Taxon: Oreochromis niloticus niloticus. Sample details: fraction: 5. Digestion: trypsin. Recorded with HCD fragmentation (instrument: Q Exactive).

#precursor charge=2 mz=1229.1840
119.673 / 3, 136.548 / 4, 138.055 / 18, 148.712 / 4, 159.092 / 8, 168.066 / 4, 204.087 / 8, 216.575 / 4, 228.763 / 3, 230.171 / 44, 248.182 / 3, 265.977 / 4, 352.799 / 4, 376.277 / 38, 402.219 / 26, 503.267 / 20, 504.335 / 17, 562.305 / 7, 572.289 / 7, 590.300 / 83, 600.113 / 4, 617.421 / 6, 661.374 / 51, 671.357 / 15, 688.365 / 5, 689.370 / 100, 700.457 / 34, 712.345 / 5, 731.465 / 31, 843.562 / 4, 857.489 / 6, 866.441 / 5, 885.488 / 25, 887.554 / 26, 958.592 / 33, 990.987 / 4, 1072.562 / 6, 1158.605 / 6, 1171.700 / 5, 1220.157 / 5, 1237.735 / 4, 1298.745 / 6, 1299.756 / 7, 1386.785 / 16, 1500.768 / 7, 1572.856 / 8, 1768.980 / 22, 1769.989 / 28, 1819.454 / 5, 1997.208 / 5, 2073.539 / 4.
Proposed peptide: (tmt)-GDTSVPVWSGANVAGVNLQK(tmt)
Chance of being right: 99%
PTMs: a TMT 6/10/11-plex tag on the N-terminus and a TMT 6/10/11-plex tag on K20
Molecular formula: C103[13C]8H179N27[15N]2O33
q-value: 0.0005
From protein: L-lactate dehydrogenase (LDHB, I3JPS3)
Location: 213-232
Organism: Oreochromis niloticus
Measured neutral mass: 2456.353 Da
Termini: one end was not made by the enzyme
Order not shown by the fragments: G1-D2, P6-V7, G10-A11, N12-V13, G15-V16
Peaks accounted for: 689.370 b_5 | 590.300 b_4 | 661.374 a_5 | 230.171 tag ion | 376.277 y_1 | 958.592 y_7 | 731.465 y_4 | 1769.989 y_15 13C | 887.554 y_6 | 402.219 b_2 | 885.488 b_7 | 1768.980 y_15 | 503.267 b_3 | 504.335 y_2 | 1386.785 y_12 | 671.357 b_5-H2O | 159.092 W immonium | 1572.856 y_13 | 1299.756 y_11 | 562.305 a_4 | 572.289 b_4-H2O | 617.421 y_3 | 1158.605 b_9 | 857.489 a_7 | 1171.700 y_9